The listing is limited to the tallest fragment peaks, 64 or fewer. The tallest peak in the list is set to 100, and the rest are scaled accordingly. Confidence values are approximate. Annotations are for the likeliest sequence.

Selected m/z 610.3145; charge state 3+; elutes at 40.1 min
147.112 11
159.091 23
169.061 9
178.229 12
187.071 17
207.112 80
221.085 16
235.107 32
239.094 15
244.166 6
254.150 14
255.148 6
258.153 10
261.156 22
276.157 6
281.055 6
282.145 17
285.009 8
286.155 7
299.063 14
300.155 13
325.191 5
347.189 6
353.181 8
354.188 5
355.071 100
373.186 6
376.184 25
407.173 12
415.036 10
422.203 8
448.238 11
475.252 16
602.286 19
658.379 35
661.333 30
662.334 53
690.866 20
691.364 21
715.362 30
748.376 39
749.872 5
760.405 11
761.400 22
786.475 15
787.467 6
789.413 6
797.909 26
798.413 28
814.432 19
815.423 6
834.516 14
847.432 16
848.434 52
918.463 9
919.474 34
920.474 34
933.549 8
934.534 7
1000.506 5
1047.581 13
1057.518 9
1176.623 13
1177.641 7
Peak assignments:
- 207.112: a2
- 748.376: y13²⁺
- 658.379: y6
- 235.107: b2
- 798.413: y14²⁺ isotope
- 797.909: y14²⁺
- 691.364: y12²⁺ isotope
- 690.866: y12²⁺
- 786.475: y7
- 1176.623: y10
- 1047.581: y9
- 448.238: y4
- 147.112: y1
- 933.549: y8
- 276.157: y2
- 347.189: y3
Potential peptides:
1. AYVDGFENFKPITAEK, probability 0.90
Modified residues: none
Monoisotopic mass: 1827.9043 Da
Mass error: +9.5 ppm
Backbone bonds with an ion: 12 of 15
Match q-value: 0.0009
Protein: Uncharacterized protein (I4F81_009152, A0ACC3C9I3)
Position in protein: 390-405
Observed mass: 1827.922 Da

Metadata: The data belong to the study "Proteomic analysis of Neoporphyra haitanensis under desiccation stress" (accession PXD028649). Organism: Pyropia haitanensis. The sample: material: thalli; treatment: desiccation to 5% relative water content. Proteolysis was carried out with trypsin. Peptides were fragmented with HCD and the spectra were recorded on Orbitrap Fusion Lumos.